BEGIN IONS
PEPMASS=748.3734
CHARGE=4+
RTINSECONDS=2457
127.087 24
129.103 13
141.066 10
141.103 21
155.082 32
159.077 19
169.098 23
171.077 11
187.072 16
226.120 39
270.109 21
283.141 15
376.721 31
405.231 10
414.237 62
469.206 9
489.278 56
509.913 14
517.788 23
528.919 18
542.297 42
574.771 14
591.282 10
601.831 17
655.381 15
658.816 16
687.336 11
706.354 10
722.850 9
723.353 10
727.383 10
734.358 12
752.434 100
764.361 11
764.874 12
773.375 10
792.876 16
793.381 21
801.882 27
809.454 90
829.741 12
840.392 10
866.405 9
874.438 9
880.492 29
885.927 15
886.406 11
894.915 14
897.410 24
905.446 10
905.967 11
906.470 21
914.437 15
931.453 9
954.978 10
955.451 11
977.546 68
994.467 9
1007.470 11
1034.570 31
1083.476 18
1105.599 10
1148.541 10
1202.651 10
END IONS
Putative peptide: GEPGDAGAKGDAGPPGPAGATGPAGPAGPIGAP[Oxidation]GPK - very low, 35%; or something unlisted - medium, 65%
Observed mass: 2989.464 Da
Peak assignments: 414.237 = y4, 542.297 = y6, 655.381 = y7, 752.434 = y8, 376.721 = y8^2+, 809.454 = y9, 405.231 = y9^2+, 880.492 = y10, 977.546 = y11, 489.278 = y11^2+, 1034.570 = y12, 517.788 = y12^2+, 1105.599 = y13, 1202.651 = y14, 601.831 = y14^2+, 187.072 = b2, 840.392 = b10, 1083.476 = b13, 866.405 = b21^2+, 894.915 = b22^2+, 1007.470 = b25^2+, 129.103 = y1-H2O, 469.206 = b11-H2O^2+, 886.406 = b22-NH3^2+, 159.077 = a2, 127.087 = internal-PG-CO, 141.103 = internal-PA-CO, 155.082 = internal-PG, 169.098 = internal-PA, 171.077 = internal-P[Oxidation]G, 226.120 = internal-AGP, 270.109 = internal-PGD, 283.141 = internal-GPAG

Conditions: Species in the dataset: Anolis carolinensis and Pogona vitticeps. Enzymatic digestion was performed using trypsin. Mass spectrometer: Orbitrap Exploris 480. Fragmentation method: HCD.